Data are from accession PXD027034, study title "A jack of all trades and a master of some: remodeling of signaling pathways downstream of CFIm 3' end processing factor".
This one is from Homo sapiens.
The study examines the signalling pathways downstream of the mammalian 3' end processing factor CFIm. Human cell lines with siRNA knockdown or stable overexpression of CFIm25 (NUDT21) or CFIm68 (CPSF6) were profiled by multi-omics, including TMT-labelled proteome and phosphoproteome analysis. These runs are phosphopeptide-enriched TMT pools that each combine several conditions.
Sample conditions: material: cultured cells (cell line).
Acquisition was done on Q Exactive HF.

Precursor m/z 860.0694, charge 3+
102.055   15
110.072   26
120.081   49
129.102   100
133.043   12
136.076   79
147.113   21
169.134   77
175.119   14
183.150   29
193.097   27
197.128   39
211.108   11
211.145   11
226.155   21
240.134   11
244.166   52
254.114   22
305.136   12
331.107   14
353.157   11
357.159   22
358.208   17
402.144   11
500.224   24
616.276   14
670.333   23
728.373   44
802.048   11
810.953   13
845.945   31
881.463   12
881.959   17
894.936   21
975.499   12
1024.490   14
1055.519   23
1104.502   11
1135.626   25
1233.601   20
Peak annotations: none made
Possible identities: no confident match
Observed mass: 2577.186 Da